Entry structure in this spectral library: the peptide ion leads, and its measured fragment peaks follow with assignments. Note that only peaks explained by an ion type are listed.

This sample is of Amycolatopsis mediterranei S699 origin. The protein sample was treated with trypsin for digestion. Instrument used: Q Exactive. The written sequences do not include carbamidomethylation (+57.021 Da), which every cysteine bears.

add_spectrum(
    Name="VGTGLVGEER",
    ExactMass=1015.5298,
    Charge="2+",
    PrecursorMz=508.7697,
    masses=np.array([72.081, 74.060, 84.045, 86.097, 129.102, 157.096, 175.118, 254.149, 272.160, 297.155, 304.161, 329.183, 410.238, 421.720, 450.230, 490.223, 499.765, 589.288, 702.377, 759.398, 860.446, 917.468]),
    heights=np.array([81, 100, 21, 47, 30, 18, 25, 8, 9, 7, 21, 7, 9, 9, 25, 66, 14, 58, 18, 33, 12, 25]),
    assignment=["imm V", "imm T", "imm E-18", "imm L/I", "a2", "b2", "y1", "int(TGL-18)", "int(TGL)", "b4-18", "y2", "int(GTGL)", "b5-18", "y8-18^2", "y9-18^2", "y4", "precursor-18^2", "y5", "y6", "y7", "y8", "y9"]
)
Posterior probability: 90%

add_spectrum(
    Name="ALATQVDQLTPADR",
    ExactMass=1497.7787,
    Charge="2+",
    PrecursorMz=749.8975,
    masses=np.array([157.133, 175.119, 185.128, 230.114, 256.165, 339.202, 357.214, 458.236, 467.257, 559.284, 672.367, 783.401, 800.420, 915.449, 1014.521, 1142.569, 1243.626, 1314.648]),
    heights=np.array([40, 32, 47, 9, 27, 10, 6, 100, 7, 48, 33, 8, 30, 87, 70, 28, 12, 20]),
    assignment=["a2", "y1", "b2", "int(TQ)", "b3", "b4-18", "b4", "y4", "b5-18", "y5", "y6", "y7-17", "y7", "y8", "y9", "y10", "y11", "y12"]
)
Posterior probability: 99%

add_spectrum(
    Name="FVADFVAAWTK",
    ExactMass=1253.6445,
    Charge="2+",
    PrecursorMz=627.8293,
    masses=np.array([120.081, 129.102, 147.113, 159.091, 171.112, 219.149, 230.151, 247.144, 248.161, 263.102, 288.134, 318.181, 334.139, 433.208, 434.241, 505.276, 576.312, 675.383, 822.448, 937.475, 990.495, 1008.513]),
    heights=np.array([83, 2, 4, 2, 1, 100, 1, 38, 8, 1, 2, 4, 6, 9, 17, 13, 18, 9, 11, 12, 2, 44]),
    assignment=["imm F", "y1-18", "y1", "imm W", "int(VA)", "a2", "y2-18", "b2", "y2", "int(DF)", "int(WT)", "b3", "int(ADF)", "b4", "y3", "y4", "y5", "y6", "y7", "y8", "y9-18", "y9"]
)
Posterior probability: 99%